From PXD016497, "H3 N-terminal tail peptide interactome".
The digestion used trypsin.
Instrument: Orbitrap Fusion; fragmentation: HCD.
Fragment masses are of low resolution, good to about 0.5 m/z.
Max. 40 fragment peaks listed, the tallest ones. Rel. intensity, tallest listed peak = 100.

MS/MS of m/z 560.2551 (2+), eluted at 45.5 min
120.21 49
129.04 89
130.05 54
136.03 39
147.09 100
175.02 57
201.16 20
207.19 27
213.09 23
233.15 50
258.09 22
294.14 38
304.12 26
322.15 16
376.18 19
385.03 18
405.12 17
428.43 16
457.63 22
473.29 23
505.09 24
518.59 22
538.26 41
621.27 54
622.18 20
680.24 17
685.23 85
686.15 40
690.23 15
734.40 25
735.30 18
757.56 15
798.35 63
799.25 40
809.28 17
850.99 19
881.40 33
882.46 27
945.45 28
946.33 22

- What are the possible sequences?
  1. SSFIM[+15.9949]DEFK [99%]

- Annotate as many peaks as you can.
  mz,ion
538.26,y4+
685.23,y5+
798.35,y6+
945.45,y7+
473.29,y7++
175.02,b2+
322.15,b3+
129.04,y1-H2O+
405.12,y3-H2O+
304.12,b3-H2O+
147.09,y1+ or a2+
294.14,y2+ or a3+
120.21,immonium F
686.15,y5+ 13C
799.25,y6+ 13C
946.33,y7+ 13C

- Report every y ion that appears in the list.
  y4, y5, y6 and y7.

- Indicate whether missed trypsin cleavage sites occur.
  Zero missed sites.

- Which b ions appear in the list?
  b2 and b3.